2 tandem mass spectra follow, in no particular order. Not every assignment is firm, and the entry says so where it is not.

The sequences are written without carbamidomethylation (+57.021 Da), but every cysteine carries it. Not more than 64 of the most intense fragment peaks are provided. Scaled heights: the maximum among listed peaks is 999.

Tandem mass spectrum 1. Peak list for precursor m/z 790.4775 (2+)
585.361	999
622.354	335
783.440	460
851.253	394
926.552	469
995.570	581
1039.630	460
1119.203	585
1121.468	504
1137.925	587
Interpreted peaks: 585.361 (y5), 783.440 (b7), 926.552 (y8), 995.570 (b9), 1039.630 (y9)
First choice: GLQNKIELVPIDLK
Est. probability: 90%
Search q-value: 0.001

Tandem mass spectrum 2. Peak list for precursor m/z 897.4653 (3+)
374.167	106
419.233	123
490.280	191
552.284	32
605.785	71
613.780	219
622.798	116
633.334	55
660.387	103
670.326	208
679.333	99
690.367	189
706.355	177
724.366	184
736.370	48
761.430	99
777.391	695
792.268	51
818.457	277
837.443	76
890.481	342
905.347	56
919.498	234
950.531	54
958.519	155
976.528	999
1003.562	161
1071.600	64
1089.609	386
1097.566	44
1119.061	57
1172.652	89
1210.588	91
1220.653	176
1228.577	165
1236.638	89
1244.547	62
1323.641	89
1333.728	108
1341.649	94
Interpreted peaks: 374.167 (b3), 419.233 (y3), 490.280 (y4), 552.284 (internal-PKDPN), 613.780 (b11-H2O++), 622.798 (b11++), 660.387 (y6), 670.326 (b12-H2O++), 679.333 (b12++), 761.430 (y7), 818.457 (y8), 919.498 (y9), 958.519 (y10-H2O), 976.528 (y10), 1071.600 (y11-H2O), 1089.609 (y11), 1220.653 (y12), 1244.547 (b11), 1333.728 (y13)
First choice: EMLM[Oxidation]PKDPNATIIMLGTGTGIAPFR
Est. probability: 45%
Could also be: EMLMPKDPNATIIM[Oxidation]LGTGTGIAPFR 35%; EM[Oxidation]LMPKDPNATIIMLGTGTGIAPFR 15%

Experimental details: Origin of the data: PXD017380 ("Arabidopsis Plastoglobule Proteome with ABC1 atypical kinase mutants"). Sample source (organism): Arabidopsis thaliana. Experimental condition: strain: Col-0; time: 2.5 weeks growth; medium: soil, 16 hour photoperiod. Digested with trypsin. Instrument of acquisition: Q Exactive.